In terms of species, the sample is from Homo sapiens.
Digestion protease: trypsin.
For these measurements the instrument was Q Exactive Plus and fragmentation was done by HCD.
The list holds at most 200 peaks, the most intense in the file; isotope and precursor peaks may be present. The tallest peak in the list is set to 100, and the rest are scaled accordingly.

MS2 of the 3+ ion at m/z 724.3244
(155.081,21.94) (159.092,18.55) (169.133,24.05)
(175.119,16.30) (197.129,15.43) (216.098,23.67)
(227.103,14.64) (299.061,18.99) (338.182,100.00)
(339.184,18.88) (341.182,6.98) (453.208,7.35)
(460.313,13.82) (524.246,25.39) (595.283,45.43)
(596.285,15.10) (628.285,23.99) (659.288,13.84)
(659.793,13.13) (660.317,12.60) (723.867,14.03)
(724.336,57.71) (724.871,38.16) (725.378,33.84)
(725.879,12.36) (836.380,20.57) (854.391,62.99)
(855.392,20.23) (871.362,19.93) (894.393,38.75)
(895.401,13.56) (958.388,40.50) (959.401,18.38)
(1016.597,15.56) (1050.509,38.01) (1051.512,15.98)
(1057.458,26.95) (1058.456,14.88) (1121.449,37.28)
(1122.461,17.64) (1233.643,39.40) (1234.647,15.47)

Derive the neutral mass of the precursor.
The calculation (m/z − 1.00728) × 3 returns 2169.951 Da.

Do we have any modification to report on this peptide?
Yes, specifically oxidation on M14.

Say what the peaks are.
175.119 [y1]; 338.182 [y2]; 453.208 [y3]; 524.246 [y4]; 595.283 [y5]; 871.362 [y7]; 958.388 [y8]; 1121.449 [y9]; 659.288 [y11²⁺]; 155.081 [b2]; 341.182 [b4]; 628.285 [b7]; 854.391 [b9]; 1050.509 [b11]; 894.393 [y8-CH4SO]; 1057.458 [y9-CH4SO]; 836.380 [b9-H2O]; 169.133 [int(PV-CO)]; 197.129 [int(PV)]; 227.103 [int(EP)]; 339.184 [y2 isotope]; 596.285 [y5 isotope]; 659.793 [y11²⁺ isotope]; 855.392 [b9 isotope]; 895.401 [y8-CH4SO isotope]; 1051.512 [b11 isotope]; 1058.456 [y9-CH4SO isotope]; 1122.461 [y9 isotope]

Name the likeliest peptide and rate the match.
GPVSGTEPEPVYSM[+15.9949]EAADYR
Match confidence: 99%

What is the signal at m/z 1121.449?
That's y9 at m/z 1121.449, in other words the last 9 residues (YSMEAADYR), charge 1+.

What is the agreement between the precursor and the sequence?
Theoretical m/z 724.3248; mass error -0.5 ppm.

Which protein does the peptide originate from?
Src substrate cortactin (CTTN, Q14247), residues 435 to 454.

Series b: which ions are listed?
b2, b4, b7, b9 and b11.